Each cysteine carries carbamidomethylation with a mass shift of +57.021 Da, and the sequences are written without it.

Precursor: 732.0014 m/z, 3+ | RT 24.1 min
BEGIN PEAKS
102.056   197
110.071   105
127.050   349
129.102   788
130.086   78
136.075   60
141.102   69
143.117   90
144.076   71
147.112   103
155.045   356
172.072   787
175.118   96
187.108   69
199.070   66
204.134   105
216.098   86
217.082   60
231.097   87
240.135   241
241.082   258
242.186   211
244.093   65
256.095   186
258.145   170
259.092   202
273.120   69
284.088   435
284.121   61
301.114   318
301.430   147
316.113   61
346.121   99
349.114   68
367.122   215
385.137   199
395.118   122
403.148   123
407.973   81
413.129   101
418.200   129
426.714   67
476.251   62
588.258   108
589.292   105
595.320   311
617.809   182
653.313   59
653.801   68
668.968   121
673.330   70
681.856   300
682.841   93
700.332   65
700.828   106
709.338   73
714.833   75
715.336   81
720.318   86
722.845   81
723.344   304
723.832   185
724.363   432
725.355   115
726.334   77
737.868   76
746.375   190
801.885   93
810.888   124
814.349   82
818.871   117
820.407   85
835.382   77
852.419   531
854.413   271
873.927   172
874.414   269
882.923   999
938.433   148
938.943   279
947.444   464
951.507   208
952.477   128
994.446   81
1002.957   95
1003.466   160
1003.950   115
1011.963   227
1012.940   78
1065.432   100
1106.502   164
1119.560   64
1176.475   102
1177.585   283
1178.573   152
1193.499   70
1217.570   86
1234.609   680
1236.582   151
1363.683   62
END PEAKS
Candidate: GNEEGSEEKGPEVQEYREK [near certain, 99%]
Chemical formula: C90H140N26O38; Theoretical neutral mass: 2192.9822 Da; Precursor mass error: +0.1 ppm; Share of listed intensity explained: 64%; Bonds covered: 14 of 18; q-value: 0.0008
Marked peaks: 102.056 is immonium E; 129.102 is y1-H2O; 130.086 is y1-NH3; 136.075 is immonium Y; 144.076 is a2; 147.112 is y1; 155.045 is b2-NH3; 172.072 is b2; 199.070 is internal-SE-H2O; 216.098 is internal-NE-CO; 217.082 is internal-SE; 231.097 is internal-EE-CO; 241.082 is internal-EE-H2O; 244.093 is internal-NE; 258.145 is y2-H2O; 259.092 is internal-EE; 273.120 is a3; 284.088 is b3-NH3; 301.114 is b3; 316.113 is internal-EEG; 403.148 is internal-EEGS; 413.129 is b4-NH3; 418.200 is y6-NH3++; 426.714 is y6++; 476.251 is y7++; 589.292 is y9++; 595.320 is y4; 617.809 is y10++; 681.856 is y11++; 724.363 is y5; 726.334 is p-NH3+++; 737.868 is y12-NH3++; 746.375 is y12++; 801.885 is y13-H2O++; 810.888 is y13++; 852.419 is y6; 854.413 is y14++; 873.927 is y15-H2O++; 874.414 is y15-NH3++; 882.923 is y15++; 938.433 is y16-H2O++; 947.444 is y16++; 1002.957 is y17-H2O++; 1003.466 is y17-H2O++ 13C; 1011.963 is y17++; 1177.585 is y9; 1217.570 is y10-NH3; 1234.609 is y10

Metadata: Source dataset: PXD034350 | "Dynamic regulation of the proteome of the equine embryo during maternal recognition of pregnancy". Material from Equus caballus was analysed. The study examines how the proteome and transcriptome of the equine embryo change during maternal recognition of pregnancy. Embryos were collected by uterine flushing from mares on days 10 to 13 after ovulation, and proteins were compared mainly between small (≤5 mm) and large (≥7 mm) embryos. Protease used: trypsin. The mass spectrometer used was Q Exactive HF, with HCD as the fragmentation method.